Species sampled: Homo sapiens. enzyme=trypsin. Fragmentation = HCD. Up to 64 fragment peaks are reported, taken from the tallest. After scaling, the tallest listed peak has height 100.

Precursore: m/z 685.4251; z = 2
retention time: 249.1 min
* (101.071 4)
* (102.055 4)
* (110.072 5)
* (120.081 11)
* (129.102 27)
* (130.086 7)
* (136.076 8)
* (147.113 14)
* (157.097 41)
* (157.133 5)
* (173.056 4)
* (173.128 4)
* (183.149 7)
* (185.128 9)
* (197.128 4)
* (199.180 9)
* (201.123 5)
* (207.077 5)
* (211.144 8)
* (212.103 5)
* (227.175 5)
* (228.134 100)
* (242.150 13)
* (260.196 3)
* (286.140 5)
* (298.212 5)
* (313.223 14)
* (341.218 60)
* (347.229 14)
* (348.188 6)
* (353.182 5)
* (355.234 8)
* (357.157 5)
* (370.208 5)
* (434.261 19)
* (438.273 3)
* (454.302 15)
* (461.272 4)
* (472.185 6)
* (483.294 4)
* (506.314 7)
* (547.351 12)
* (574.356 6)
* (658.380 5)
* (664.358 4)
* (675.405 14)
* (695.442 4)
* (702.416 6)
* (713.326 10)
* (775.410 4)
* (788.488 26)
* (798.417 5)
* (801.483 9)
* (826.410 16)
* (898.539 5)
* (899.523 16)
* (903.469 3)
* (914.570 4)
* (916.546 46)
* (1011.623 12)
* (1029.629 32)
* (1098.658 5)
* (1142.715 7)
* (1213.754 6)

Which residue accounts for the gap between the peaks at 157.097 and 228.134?
It works out to 71.037, which fits alanine (A) (residue mass 71.037).

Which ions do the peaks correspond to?
147.113,y(1) +K
260.196,y(2) +I
347.229,y(3) +S
434.261,y(4) +S
547.351,y(5) +I
675.405,y(6) +Q
788.488,y(7) +L
916.546,y(8) +Q
1029.629,y(9) +I
1142.715,y(10) +L
1213.754,y(11) +A
157.097,b(1) +(carb)-L
228.134,b(2) +A
341.218,b(3) +L
454.302,b(4) +I
695.442,b(6) +QL
130.086,y(1)-NH3
658.380,y(6)-NH3
898.539,y(8)-H2O
899.523,y(8)-NH3
1011.623,y(9)-H2O
506.314,y(9)-H2O^2+
129.102,a(1)
313.223,a(3)
157.133,int AL-CO
173.128,int IS-CO
185.128,int AL
199.180,int LI-CO
201.123,int IS
227.175,int LI
242.150,int IQ
298.212,int ALI
355.234,int LIQ
370.208,int QLQ
483.294,int IQLQ
101.071,imm(Q)

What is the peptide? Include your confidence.
* (carb)-LALIQLQISSIK (99%)

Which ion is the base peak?
The peak at m/z 228.134 is assigned to b(2), which represents the first 2 residues (LA), charge 1+.

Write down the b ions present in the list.
b1, b2, b3, b4 and b6.

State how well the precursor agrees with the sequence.
The deviation from the calculated m/z of 685.4243 is +1.2 ppm.